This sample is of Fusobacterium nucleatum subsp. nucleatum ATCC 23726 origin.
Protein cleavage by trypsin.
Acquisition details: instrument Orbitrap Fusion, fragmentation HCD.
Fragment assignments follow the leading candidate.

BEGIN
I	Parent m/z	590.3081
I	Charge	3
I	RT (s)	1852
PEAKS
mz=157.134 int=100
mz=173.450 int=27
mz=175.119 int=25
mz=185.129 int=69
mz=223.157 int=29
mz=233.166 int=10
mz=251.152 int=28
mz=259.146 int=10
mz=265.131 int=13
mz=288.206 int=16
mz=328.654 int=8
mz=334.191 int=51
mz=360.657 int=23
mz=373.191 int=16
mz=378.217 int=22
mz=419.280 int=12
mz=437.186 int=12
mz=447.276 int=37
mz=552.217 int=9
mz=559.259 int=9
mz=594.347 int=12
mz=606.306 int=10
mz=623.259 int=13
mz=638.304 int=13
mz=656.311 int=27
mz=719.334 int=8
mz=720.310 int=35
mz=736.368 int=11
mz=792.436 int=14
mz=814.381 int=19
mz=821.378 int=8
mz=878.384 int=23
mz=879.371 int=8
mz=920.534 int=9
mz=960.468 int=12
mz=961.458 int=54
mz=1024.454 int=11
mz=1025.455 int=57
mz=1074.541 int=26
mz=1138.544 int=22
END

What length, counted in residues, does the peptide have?
Length: 16 residues.

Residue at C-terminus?
R = arginine.

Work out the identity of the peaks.
175.119 (y1), 437.186 (y3), 552.217 (y4), 623.259 (y5), 720.310 (y6), 360.657 (y6^2), 878.384 (y8), 1025.455 (y9), 1138.544 (y10), 638.304 (y11^2), 736.368 (y13^2), 185.129 (b2), 373.191 (y3-64), 559.259 (y5-64), 656.311 (y6-64), 814.381 (y8-64), 961.458 (y9-64), 1074.541 (y10-64), 606.306 (y11-64^2), 157.134 (a2), 223.157 (int HI-28), 251.152 (int HI), 334.191 (int PVH), 447.276 (int IPVH), 594.347 (int PVHIF)

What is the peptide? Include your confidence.
AIIPVHIFGTPAN(deam)M(ox)DR, 0.99

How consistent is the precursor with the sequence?
The deviation from the calculated m/z of 590.3065 is +2.6 ppm.

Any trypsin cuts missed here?
None present.

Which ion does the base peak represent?
Peak at m/z 157.134, assigned a2: the first 2 residues (AI), charge 1+, minus CO.

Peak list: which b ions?
b2.